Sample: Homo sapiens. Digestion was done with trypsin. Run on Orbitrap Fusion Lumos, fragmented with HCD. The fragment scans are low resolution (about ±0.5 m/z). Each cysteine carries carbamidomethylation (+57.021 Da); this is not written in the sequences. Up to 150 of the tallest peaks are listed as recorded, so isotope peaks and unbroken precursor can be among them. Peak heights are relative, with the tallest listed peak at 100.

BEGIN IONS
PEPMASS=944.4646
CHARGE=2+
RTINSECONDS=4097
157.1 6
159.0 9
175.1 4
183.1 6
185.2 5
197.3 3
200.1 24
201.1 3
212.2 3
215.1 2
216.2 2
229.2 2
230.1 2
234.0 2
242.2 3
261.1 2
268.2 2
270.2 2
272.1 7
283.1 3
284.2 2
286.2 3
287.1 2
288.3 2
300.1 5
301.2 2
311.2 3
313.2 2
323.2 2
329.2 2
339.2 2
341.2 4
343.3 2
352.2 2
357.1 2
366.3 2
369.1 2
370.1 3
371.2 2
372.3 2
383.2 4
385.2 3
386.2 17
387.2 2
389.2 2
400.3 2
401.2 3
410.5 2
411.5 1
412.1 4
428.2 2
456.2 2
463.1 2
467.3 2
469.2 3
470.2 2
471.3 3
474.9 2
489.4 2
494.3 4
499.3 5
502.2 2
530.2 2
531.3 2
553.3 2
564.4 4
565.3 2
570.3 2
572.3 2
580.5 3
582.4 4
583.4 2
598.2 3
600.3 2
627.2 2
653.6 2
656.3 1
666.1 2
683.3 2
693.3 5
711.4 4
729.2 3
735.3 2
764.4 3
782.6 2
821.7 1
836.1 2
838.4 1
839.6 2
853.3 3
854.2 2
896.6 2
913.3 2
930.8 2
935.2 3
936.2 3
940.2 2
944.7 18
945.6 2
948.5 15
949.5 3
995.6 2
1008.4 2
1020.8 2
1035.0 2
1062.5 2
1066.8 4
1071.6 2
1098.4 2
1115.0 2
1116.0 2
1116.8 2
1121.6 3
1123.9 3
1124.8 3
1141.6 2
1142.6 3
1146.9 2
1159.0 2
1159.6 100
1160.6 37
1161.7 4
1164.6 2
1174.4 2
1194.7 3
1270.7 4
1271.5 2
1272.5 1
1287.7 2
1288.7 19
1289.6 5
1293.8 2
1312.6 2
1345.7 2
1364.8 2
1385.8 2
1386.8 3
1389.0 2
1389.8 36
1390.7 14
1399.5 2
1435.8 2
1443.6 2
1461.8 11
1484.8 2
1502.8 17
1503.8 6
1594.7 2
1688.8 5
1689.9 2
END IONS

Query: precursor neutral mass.
The expression (m/z − 1.00728) × 2 evaluates to 1886.915 Da.

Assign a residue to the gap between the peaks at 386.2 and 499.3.
The difference is 113.1, which corresponds to leucine or isoleucine (L/I), residue mass 113.1.

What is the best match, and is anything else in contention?
AQWLTEPNPSAEELFR 99%

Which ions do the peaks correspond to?
157.1 y1-H2O, 159.0 imm W, 175.1 y1, 183.1 b2-NH3, 200.1 b2, 386.2 b3, 387.2 b3 iso1, 471.3 a4, 499.3 b4, 564.4 y4, 582.4 b5-H2O, 600.3 b5, 693.3 y5, 711.4 b6-H2O, 764.4 y6, 948.5 y8, 949.5 y8 iso1, 1062.5 y9, 1141.6 y10-H2O, 1142.6 y10-NH3, 1159.6 y10, 1160.6 y10 iso1, 1270.7 y11-H2O, 1271.5 y11-H2O iso1, 1288.7 y11, 1289.6 y11 iso1, 1389.8 y12, 1390.7 y12 iso1, 1502.8 y13, 1503.8 y13 iso1, 1688.8 y14, 1689.9 y14 iso1

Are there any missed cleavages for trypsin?
None were missed.